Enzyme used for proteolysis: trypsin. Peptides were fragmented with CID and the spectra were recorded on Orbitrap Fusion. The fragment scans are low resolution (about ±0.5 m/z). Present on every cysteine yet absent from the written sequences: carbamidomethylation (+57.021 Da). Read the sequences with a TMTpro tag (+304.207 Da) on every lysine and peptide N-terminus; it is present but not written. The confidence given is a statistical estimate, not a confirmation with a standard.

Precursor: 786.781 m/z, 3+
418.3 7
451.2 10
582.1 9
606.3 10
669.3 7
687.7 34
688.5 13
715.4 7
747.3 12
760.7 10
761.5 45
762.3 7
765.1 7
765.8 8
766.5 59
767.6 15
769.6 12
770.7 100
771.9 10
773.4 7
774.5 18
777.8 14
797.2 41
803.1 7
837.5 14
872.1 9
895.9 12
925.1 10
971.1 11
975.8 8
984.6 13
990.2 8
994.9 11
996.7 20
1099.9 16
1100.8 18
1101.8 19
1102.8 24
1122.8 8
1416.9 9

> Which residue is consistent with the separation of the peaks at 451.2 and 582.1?
It works out to 130.9, which fits methionine (M) (residue mass 131.0).

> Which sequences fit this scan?
#1 IKETMYFAPSMK (0.99)

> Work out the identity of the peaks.
b1 at 418.3, y1 at 451.2, y2 at 582.1, b5²⁺ at 606.3, y3 at 669.3, b6²⁺ at 687.7, b7²⁺ at 761.5, y4 at 766.5, y4 isotope at 767.6, b8²⁺ at 797.2, y5 at 837.5, y11²⁺ at 971.1, y6 at 984.6

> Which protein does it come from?
H/ACA ribonucleoprotein complex non-core subunit NAF1 (NAF1, Q96HR8), residues 269 to 280.

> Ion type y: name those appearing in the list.
y1, y2, y3, y4, y5, y6 and y11.

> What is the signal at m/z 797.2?
The peak at m/z 797.2 is the ion b8²⁺, which here means the first 8 residues (IKETMYFA), charge 2+.

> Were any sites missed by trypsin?
The count is 1, after K2.